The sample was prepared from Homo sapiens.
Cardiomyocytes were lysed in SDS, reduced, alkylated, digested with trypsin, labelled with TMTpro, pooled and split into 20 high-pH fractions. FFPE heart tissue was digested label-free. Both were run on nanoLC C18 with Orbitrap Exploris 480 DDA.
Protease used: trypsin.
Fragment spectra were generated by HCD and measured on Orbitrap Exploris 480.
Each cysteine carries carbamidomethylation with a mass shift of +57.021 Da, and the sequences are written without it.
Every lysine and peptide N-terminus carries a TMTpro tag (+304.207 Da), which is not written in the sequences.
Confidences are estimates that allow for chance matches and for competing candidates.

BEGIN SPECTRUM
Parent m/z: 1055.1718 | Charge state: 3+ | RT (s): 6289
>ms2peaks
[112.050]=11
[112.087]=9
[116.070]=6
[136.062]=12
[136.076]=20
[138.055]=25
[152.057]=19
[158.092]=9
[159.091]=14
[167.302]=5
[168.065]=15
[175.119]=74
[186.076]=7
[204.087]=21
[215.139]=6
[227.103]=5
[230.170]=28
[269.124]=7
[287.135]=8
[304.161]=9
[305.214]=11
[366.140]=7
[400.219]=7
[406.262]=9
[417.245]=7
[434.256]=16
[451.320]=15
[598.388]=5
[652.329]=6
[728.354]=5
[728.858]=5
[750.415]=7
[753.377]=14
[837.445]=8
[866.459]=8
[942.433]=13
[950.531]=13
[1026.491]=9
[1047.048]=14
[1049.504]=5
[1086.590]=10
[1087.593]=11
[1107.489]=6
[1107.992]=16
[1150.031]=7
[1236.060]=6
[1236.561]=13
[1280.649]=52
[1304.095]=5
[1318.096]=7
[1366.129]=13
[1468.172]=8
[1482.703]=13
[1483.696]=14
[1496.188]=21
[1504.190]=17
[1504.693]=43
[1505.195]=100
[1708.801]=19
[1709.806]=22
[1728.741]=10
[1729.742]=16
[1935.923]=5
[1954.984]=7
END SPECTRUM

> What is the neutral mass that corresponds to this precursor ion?
Neutral mass = 3 × (m/z − 1.00728) = 3162.494 Da.

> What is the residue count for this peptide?
Its length is 25 residues.

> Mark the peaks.
* 112.087 = Imm-R-NH3
* 136.076 = Imm-Y
* 158.092 = y1-NH3
* 159.091 = Imm-W
* 175.119 = y1
* 287.135 = y2-NH3
* 304.161 = y2
* 305.214 = tag ion
* 400.219 = y3-NH3
* 406.262 = a1
* 417.245 = y3
* 434.256 = b1
* 652.329 = b3
* 728.354 = b9^2
* 728.858 = b9^2 iso1
* 750.415 = y6
* 753.377 = b4
* 837.445 = y7
* 866.459 = b5
* 942.433 = b13^2
* 950.531 = y8
* 1026.491 = b6
* 1049.504 = precursor-NH3^3
* 1107.489 = b17^2
* 1107.992 = b17^2 iso1
* 1236.060 = b20^2
* 1236.561 = b20^2 iso1
* 1280.649 = y12
* 1482.703 = y14
* 1483.696 = y14 iso1
* 1708.801 = y16
* 1709.806 = y16 iso1

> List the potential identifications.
{"ESMTLCWSRPESDGGSEISGYIIER": "99%"}

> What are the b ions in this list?
b1, b3, b4, b5, b6, b9, b13, b17 and b20.

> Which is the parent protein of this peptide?
Titin (TTN, Q8WZ42), residues 26924 to 26948.

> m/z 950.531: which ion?
It is y8 at m/z 950.531: the last 8 residues (ISGYIIER), charge 1+.